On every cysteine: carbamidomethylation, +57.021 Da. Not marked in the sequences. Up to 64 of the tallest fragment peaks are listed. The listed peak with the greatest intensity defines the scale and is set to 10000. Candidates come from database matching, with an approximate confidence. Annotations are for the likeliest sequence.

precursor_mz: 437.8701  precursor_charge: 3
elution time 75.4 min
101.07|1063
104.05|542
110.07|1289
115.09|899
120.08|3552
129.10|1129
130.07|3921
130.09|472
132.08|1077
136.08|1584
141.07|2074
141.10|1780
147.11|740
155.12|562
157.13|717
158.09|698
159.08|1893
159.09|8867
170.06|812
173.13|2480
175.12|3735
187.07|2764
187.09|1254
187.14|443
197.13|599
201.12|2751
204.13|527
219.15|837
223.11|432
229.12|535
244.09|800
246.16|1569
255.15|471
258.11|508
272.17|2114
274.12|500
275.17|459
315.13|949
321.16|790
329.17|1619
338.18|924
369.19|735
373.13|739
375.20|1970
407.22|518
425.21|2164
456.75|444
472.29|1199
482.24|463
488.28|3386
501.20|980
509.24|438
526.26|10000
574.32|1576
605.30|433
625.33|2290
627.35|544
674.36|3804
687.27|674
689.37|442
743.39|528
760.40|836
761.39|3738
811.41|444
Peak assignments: 526.26 [y4], 159.09 [imm W], 175.12 [y1], 187.07 [b2], 625.33 [y5], 425.21 [y3], 159.08 [a2], 136.08 [imm Y], 101.07 [imm Q], 501.20 [b5], 315.13 [ADQ internal], 338.18 [y2], 321.16 [y2-17], 373.13 [b4], 158.09 [y1-17], 687.27 [b6], 258.11 [b3], 811.41 [y6], 509.24 [y4-17]
Proposed peptides:
1. ADADQWVTSYR 99%
Modifications: none
Chemical formula: C57H82N16O20
Theoretical neutral mass: 1310.5891 Da
Precursor mass error: -0.5 ppm
Intensity explained: 42%
Bond coverage: 9 of 10
Measured neutral mass: 1310.588 Da
Order not shown by the fragments: A1-D2

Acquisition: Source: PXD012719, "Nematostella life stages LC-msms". Organism of origin: Nematostella vectensis. Protein cleavage by trypsin. These are HCD spectra acquired on Q Exactive.